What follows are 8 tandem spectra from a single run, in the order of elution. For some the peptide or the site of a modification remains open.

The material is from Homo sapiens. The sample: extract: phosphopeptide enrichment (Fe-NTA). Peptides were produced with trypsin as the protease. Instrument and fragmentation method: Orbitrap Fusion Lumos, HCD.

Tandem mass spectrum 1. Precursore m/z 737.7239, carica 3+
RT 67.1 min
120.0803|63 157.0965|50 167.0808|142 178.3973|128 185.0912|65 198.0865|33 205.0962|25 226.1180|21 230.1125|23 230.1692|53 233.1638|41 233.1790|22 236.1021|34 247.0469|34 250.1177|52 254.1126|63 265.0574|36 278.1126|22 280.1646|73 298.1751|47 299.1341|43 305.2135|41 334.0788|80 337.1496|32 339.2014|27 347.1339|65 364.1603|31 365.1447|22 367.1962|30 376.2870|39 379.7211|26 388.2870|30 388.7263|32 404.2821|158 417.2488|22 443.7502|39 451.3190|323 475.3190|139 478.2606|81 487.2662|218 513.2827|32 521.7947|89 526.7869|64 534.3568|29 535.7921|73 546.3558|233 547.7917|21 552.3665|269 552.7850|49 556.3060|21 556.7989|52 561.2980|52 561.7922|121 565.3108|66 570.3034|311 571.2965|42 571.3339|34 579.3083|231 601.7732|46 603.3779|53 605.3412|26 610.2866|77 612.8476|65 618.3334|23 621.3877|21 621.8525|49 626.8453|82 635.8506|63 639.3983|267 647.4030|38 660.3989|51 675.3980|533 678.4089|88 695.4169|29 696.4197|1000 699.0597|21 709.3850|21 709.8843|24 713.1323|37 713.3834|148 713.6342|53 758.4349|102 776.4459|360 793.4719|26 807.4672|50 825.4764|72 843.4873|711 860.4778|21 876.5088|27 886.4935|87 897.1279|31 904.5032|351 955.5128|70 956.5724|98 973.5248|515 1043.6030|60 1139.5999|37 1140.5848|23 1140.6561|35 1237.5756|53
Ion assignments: y1 = 451.3190 | y2 = 552.3665 | y3 = 639.3983 | y4 = 696.4197 | y5 = 843.4873 | y6 = 956.5724 | y7 = 1043.6030 | y8 = 1140.6561 | b1 = 404.2821 | b2 = 475.3190 | b3 = 546.3558 | b4 = 675.3980 | b5 = 776.4459 | b6 = 904.5032 | y2-H2O = 534.3568 | y3-H2O = 621.3877 | y4-H2O = 678.4089 | y5-H2O = 825.4764 | y9-H3PO4++ = 605.3412 | b5-H2O = 758.4349 | b6-H2O = 886.4935 | b7-H3PO4 = 973.5248 | b9-H2O = 1237.5756 | a1 = 376.2870 | a4 = 647.4030 | a6 = 876.5088 | internal-PS-CO = 157.0965 | internal-PS-H2O = 167.0808 | internal-PS = 185.0912 | internal-FG = 205.0962 | internal-TQ = 230.1125 | internal-S[+79.9663]P-H2O = 247.0469 | internal-S[+79.9663]P = 265.0574 | internal-PSL-H2O = 280.1646 | internal-PSL = 298.1751 | immonium F = 120.0803 | tag ion = 305.2135
Assignment: [+304.2071]-VAAETQS[+79.9663]PSLFGSTK[+304.2071]
Probability: 0.99
Formula: C82[13C]14H158N19[15N]4O33P
Protein: Nuclear pore complex protein Nup50 (NUP50, Q9UKX7)
Protein's organism: Homo sapiens

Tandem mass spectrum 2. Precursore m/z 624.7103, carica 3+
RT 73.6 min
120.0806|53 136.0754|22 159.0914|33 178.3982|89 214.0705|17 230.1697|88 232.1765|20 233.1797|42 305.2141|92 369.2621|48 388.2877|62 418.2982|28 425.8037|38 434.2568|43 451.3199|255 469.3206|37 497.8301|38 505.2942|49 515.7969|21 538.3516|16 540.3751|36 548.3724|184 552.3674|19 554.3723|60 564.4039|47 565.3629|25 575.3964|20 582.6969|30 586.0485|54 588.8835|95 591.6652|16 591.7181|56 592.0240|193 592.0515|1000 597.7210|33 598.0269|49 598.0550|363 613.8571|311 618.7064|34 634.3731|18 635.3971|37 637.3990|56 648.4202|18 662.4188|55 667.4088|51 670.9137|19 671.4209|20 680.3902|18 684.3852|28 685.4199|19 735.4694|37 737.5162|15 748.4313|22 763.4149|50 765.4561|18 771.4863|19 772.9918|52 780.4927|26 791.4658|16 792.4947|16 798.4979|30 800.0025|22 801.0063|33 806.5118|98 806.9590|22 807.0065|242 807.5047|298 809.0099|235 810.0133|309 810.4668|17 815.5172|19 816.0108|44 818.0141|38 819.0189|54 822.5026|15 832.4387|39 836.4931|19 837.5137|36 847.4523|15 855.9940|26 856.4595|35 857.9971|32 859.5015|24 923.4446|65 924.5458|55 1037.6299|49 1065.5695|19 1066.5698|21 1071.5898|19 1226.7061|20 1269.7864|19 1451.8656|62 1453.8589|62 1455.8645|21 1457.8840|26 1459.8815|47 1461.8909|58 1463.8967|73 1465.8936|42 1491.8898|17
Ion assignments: y1 = 451.3199 | y2 = 538.3516 | y3 = 685.4199 | b1 = 737.5162 | b1++ = 369.2621 | b2++ = 425.8037 | y3-H2O = 667.4088 | y6-H3PO4 = 924.5458 | y7-H3PO4 = 1037.6299 | b7-H3PO4++ = 662.4188 | parent-H3PO4+++ = 592.0515 | parent-H2O+++ = 618.7064 | immonium F = 120.0806 | tag ion = 305.2141
Assignment: [+304.2071]-K[+304.2071]IVAS[+79.9663]FSK[+304.2071]
Probability: 0.85
Close rivals: [+304.2071]-K[+304.2071]IVASFS[+79.9663]K[+304.2071], 0.10
Formula: C65[13C]21H146N13[15N]6O23P
Protein: F-box only protein 21 (FBXO21, O94952)
Protein's organism: Homo sapiens

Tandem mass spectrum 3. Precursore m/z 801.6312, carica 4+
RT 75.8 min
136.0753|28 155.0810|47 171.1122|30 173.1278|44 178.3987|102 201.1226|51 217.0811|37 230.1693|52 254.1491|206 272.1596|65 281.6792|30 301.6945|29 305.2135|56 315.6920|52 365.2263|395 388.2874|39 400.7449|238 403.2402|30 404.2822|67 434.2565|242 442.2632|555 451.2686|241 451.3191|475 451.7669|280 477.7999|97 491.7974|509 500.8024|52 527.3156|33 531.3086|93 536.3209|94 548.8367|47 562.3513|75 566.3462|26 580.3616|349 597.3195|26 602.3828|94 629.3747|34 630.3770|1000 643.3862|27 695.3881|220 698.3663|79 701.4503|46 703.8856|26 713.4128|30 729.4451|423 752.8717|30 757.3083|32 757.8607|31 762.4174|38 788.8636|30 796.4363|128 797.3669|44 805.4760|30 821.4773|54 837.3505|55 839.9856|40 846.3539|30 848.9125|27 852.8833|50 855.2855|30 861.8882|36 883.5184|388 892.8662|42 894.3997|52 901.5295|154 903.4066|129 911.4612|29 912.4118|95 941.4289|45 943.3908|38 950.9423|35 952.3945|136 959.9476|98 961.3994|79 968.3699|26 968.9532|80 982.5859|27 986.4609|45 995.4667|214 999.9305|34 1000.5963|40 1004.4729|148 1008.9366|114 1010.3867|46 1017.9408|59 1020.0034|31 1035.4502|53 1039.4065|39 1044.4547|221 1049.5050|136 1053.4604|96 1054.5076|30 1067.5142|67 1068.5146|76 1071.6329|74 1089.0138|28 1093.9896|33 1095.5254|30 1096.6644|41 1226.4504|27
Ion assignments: y1 = 451.3191 | y2 = 580.3616 | y3 = 695.3881 | y4 = 796.4363 | y5 = 911.4612 | y14++ = 1010.3867 | b1 = 434.2565 | b2 = 531.3086 | b3 = 630.3770 | b4 = 729.4451 | b6 = 901.5295 | b7 = 1000.5963 | b8 = 1071.6329 | b13++ = 821.4773 | b16++ = 1020.0034 | y2-H2O = 562.3513 | y2-H2O++ = 281.6792 | y7-H3PO4 = 1067.5142 | y12-H3PO4++ = 846.3539 | y14-H3PO4++ = 961.3994 | y15-H3PO4++ = 1017.9408 | y16-H3PO4++ = 1053.4604 | b6-H2O = 883.5184 | b7-H2O = 982.5859 | b17-H3PO4++ = 1054.5076 | a3 = 602.3828 | a4 = 701.4503 | parent-NH3++++ = 797.3669 | internal-VA = 171.1122 | internal-TV-CO = 173.1278 | internal-TV = 201.1226 | internal-DT = 217.0811 | internal-VAT-H2O = 254.1491 | internal-VAT = 272.1596 | tag ion = 305.2135 | y7-H3PO4 isotope = 1068.5146
Assignment: [+304.2071]-EPVVATVALTEARDS[+79.9663]DS[+79.9663]SDTDEK[+304.2071]
Probability: 0.55
Close rivals: [+304.2071]-EPVVATVALTEARDS[+79.9663]DSS[+79.9663]DTDEK[+304.2071], 0.40
Protein: Ubiquitin carboxyl-terminal hydrolase 20 (USP20, Q9Y2K6)
Protein's organism: Homo sapiens

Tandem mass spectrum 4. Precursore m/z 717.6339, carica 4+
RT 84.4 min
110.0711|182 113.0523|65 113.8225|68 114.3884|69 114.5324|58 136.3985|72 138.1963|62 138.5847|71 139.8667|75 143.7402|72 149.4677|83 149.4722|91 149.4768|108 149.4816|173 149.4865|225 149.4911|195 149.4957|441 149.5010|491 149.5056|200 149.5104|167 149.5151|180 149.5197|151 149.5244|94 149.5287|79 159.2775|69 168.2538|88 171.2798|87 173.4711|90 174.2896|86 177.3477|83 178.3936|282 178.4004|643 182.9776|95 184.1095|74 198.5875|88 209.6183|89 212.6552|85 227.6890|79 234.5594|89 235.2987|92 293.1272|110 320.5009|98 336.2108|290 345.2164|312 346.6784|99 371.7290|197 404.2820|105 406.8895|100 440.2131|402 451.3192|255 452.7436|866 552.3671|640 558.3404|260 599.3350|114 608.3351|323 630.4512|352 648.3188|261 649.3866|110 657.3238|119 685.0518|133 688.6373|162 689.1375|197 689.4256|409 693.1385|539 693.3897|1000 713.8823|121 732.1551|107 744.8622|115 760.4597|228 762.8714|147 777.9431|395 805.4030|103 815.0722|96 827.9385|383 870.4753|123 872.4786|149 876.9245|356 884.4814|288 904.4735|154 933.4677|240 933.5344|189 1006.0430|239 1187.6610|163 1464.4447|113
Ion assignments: y1 = 451.3192 | y2 = 552.3671 | y3 = 689.4256 | y3++ = 345.2164 | y4 = 760.4597 | y7++ = 558.3404 | y11++ = 777.9431 | y14++ = 933.5344 | b9++ = 657.3238 | b11++ = 762.8714 | b13++ = 876.9245 | b14++ = 933.4677 | y3-H2O++ = 336.2108 | y4-H2O++ = 371.7290 | y5-NH3 = 872.4786 | b6-H3PO4 = 904.4735 | b6-H3PO4++ = 452.7436 | b9-H3PO4++ = 608.3351 | b9-H2O++ = 648.3188 | b11-H3PO4++ = 713.8823 | b13-H3PO4++ = 827.9385 | b14-H3PO4++ = 884.4814 | parent-H3PO4++++ = 693.1385 | internal-PNLD = 440.2131 | immonium H = 110.0711 | parent-H3PO4++++ isotope = 693.3897
Assignment: [+304.2071]-SRESAS[+79.9663]PTIPNLDLLEAHTK[+304.2071]
Probability: 0.75
Close rivals: [+304.2071]-SRES[+79.9663]ASPTIPNLDLLEAHTK[+304.2071], 0.10; [+304.2071]-S[+79.9663]RESASPTIPNLDLLEAHTK[+304.2071], 0.05
Protein: Lysine-specific demethylase PHF2 (PHF2, O75151)
Protein's organism: Homo sapiens

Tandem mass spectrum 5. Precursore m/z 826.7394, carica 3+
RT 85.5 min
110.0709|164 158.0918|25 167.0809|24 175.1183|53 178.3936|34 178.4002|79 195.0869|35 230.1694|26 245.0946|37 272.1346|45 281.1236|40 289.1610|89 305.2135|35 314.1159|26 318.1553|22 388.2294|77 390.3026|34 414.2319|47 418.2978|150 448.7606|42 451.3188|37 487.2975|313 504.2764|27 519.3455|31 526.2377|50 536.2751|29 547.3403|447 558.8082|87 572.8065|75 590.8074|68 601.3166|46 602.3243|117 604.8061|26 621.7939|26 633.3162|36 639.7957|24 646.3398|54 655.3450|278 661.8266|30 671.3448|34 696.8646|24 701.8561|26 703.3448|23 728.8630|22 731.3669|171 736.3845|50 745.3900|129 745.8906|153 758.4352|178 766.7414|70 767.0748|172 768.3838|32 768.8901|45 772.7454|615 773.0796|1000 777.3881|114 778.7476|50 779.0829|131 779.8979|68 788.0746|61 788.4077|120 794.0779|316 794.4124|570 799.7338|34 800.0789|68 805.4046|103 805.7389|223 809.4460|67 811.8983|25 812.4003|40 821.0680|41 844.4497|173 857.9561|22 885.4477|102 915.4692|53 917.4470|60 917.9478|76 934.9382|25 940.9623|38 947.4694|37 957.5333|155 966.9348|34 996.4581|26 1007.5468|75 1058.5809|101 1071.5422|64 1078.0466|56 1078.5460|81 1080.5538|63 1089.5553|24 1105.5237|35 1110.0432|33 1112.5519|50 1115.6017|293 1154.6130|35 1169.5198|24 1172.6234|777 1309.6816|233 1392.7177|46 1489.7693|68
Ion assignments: y1 = 175.1183 | y3 = 289.1610 | y4 = 388.2294 | y5 = 487.2975 | y6 = 602.3243 | y7 = 731.3669 | y8 = 844.4497 | y9 = 957.5333 | y10 = 1058.5809 | y11 = 1115.6017 | y12 = 1172.6234 | y13 = 1309.6816 | y13++ = 655.3450 | y14++ = 728.8630 | y15++ = 777.3881 | b1 = 418.2978 | b2 = 547.3403 | b4 = 758.4352 | b7 = 1169.5198 | b15++ = 996.4581 | y1-NH3 = 158.0918 | y3-NH3 = 272.1346 | y12-H2O = 1154.6130 | y13-H2O++ = 646.3398 | y14-CH4SO = 1392.7177 | y14-CH4SO++ = 696.8646 | y15-CH4SO = 1489.7693 | y15-CH4SO++ = 745.3900 | y15-H2O++ = 768.3838 | y16-H3PO4++ = 811.8983 | y18-H3PO4++ = 917.4470 | b7-H3PO4 = 1071.5422 | b7-CH4SO = 1105.5237 | b8-H3PO4++ = 604.8061 | b9-H3PO4++ = 633.3162 | b10-H3PO4++ = 661.8266 | b12-H3PO4++ = 768.8901 | b15-H3PO4++ = 947.4694 | a1 = 390.3026 | a2 = 519.3455 | parent-H3PO4+++ = 794.0779 | parent-CH4SO+++ = 805.4046 | parent-NH3+++ = 821.0680 | internal-HG = 195.0869 | internal-PM[+15.9949] = 245.0946 | immonium H = 110.0709 | tag ion = 305.2135 | y15-CH4SO++ isotope = 745.8906 | parent-H3PO4+++ isotope = 794.4124 | parent-CH4SO+++ isotope = 805.7389 | y16-H3PO4++ isotope = 812.4003 | y18-H3PO4++ isotope = 917.9478
Assignment: [+304.2071]-LEPNS[+79.9663]PM[+15.9949]HGGTLLEDVVGGR
Probability: 0.99
Formula: C96[13C]7H170N27[15N]2O37PS
Protein: HAUS augmin-like complex subunit 6 (HAUS6, Q7Z4H7)
Protein's organism: Homo sapiens

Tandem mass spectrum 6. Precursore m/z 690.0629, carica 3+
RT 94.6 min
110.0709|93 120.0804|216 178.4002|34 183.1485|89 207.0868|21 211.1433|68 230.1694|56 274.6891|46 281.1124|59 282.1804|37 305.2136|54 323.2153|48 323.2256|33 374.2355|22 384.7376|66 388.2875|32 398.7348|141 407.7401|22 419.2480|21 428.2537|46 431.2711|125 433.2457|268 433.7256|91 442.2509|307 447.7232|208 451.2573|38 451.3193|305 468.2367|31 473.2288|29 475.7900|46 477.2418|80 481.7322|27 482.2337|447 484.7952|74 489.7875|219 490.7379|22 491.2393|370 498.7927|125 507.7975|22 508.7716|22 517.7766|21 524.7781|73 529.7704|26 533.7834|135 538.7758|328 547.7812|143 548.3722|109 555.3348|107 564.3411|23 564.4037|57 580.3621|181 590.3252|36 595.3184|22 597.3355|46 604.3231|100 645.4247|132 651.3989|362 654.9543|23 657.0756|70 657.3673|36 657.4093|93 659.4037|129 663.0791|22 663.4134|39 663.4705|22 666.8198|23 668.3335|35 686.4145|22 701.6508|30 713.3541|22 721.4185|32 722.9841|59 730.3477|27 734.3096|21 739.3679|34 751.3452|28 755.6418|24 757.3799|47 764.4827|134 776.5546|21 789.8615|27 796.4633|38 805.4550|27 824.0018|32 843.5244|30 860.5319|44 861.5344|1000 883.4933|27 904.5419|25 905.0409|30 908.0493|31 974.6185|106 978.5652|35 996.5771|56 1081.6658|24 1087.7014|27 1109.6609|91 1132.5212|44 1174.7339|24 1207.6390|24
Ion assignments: y1 = 451.3193 | y2 = 580.3621 | y3 = 651.3989 | y4 = 764.4827 | y5 = 861.5344 | y5++ = 431.2711 | y6 = 974.6185 | y7 = 1087.7014 | y8 = 1174.7339 | b4 = 757.3799 | b5++ = 447.7232 | b6++ = 491.2393 | b7++ = 547.7812 | b8 = 1207.6390 | b8++ = 604.3231 | y4-NH3++ = 374.2355 | y5-H2O = 843.5244 | b3-H2O = 668.3335 | b4-H3PO4 = 659.4037 | b4-H2O = 739.3679 | b5-H3PO4 = 796.4633 | b5-H3PO4++ = 398.7348 | b6-H3PO4 = 883.4933 | b6-H3PO4++ = 442.2509 | b6-H2O++ = 482.2337 | b7-H3PO4 = 996.5771 | b7-H3PO4++ = 498.7927 | b7-H2O++ = 538.7758 | b8-H3PO4 = 1109.6609 | b8-H3PO4++ = 555.3348 | b8-H2O++ = 595.3184 | internal-LP-CO = 183.1485 | internal-LP = 211.1433 | internal-PLA = 282.1804 | immonium H = 110.0709 | tag ion = 305.2136
Assignment: [+304.2071]-S[+79.9663]LTAHSLLPLAEK[+304.2071]
Probability: 0.98
Formula: C78[13C]14H157N18[15N]4O28P
Protein: Ras GTPase-activating-like protein IQGAP3 (IQGAP3, Q86VI3)
Protein's organism: Homo sapiens

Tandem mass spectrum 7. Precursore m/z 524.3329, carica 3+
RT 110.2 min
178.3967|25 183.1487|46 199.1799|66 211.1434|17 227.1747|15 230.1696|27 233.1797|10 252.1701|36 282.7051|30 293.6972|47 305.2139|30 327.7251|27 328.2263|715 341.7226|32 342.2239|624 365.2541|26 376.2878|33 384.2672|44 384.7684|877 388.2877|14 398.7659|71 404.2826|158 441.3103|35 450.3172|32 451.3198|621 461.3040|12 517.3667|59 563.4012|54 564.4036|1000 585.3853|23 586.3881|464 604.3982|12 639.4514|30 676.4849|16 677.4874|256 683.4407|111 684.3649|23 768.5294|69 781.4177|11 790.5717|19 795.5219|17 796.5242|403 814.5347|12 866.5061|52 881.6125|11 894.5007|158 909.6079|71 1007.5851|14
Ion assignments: y1 = 451.3198 | y2 = 564.4036 | y2++ = 282.7051 | y3 = 677.4874 | y4 = 790.5717 | b1 = 404.2826 | b2 = 517.3667 | b3 = 684.3649 | b4 = 781.4177 | b5 = 894.5007 | b6 = 1007.5851 | b3-H3PO4 = 586.3881 | b4-H3PO4 = 683.4407 | b5-H3PO4 = 796.5242 | b6-H3PO4 = 909.6079 | a1 = 376.2878 | a5 = 866.5061 | internal-PL-CO = 183.1487 | internal-LI-CO = 199.1799 | internal-PL = 211.1434 | internal-LI = 227.1747 | tag ion = 305.2139
Assignment: [+304.2071]-VLS[+79.9663]PLIIK[+304.2071]
Probability: 0.99
Formula: C59[13C]14H130N11[15N]4O19P
Protein: E3 ubiquitin-protein ligase RNF169 (RNF169, Q8NCN4)
Protein's organism: Homo sapiens

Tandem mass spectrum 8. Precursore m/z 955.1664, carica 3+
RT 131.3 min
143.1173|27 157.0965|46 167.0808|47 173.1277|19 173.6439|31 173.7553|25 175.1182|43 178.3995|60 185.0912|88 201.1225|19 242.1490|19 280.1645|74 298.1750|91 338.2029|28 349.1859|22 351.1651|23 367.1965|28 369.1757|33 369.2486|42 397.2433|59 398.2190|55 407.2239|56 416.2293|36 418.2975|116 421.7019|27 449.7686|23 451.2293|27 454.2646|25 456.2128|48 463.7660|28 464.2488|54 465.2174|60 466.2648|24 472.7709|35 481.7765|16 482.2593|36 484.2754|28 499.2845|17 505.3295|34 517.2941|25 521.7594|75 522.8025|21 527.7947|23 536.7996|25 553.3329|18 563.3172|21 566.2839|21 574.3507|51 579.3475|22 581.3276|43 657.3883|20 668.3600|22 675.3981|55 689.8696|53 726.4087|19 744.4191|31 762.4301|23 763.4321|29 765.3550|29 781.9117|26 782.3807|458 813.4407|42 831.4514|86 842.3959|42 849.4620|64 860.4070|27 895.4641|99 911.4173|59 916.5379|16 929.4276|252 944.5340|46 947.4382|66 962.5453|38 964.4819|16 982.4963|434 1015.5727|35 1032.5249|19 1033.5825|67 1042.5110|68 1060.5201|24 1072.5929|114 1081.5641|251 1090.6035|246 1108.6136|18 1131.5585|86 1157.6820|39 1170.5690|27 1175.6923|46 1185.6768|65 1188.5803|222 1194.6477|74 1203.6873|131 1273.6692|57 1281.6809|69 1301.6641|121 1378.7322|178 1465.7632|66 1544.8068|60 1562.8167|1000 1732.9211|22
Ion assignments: y1 = 175.1182 | y3 = 451.2293 | y6 = 782.3807 | y7 = 895.4641 | y8 = 982.4963 | y9 = 1081.5641 | y10 = 1194.6477 | y11 = 1281.6809 | y12 = 1378.7322 | y12++ = 689.8696 | y13 = 1465.7632 | y14 = 1562.8167 | y14++ = 781.9117 | y16 = 1732.9211 | b1 = 418.2975 | b2 = 505.3295 | b5 = 860.4070 | b6 = 947.4382 | b7 = 1060.5201 | b8 = 1131.5585 | b9 = 1188.5803 | b10 = 1301.6641 | y6-NH3 = 765.3550 | y8-H2O = 964.4819 | y14-H2O = 1544.8068 | b3-H3PO4 = 574.3507 | b4-H3PO4 = 675.3981 | b5-H3PO4 = 762.4301 | b5-H2O = 842.3959 | b6-H3PO4 = 849.4620 | b6-H2O = 929.4276 | b7-H3PO4 = 962.5453 | b7-H2O = 1042.5110 | b8-H3PO4 = 1033.5825 | b9-H3PO4 = 1090.6035 | b9-H2O = 1170.5690 | b10-H3PO4 = 1203.6873 | a7 = 1032.5249 | a10 = 1273.6692 | internal-PS-CO = 157.0965 | internal-PS-H2O = 167.0808 | internal-SL-CO = 173.1277 | internal-PS = 185.0912 | internal-SL = 201.1225 | internal-LAG = 242.1490 | internal-IPS-H2O = 280.1645 | internal-IPS = 298.1750 | internal-PSPS = 369.1757 | internal-PSLV = 397.2433 | internal-PSPSL = 482.2593 | internal-PSLVS = 484.2754 | internal-PSPSLV = 581.3276
Assignment: [+304.2071]-LSS[+79.9663]TSSLAGIPSPSLVSLPSFFER
Probability: 0.90
Close rivals: [+304.2071]-LSST[+79.9663]SSLAGIPSPSLVSLPSFFER, 0.05
Formula: C120[13C]7H205N28[15N]2O42P
Protein: Protein ECT2 (ECT2, Q9H8V3)
Protein's organism: Homo sapiens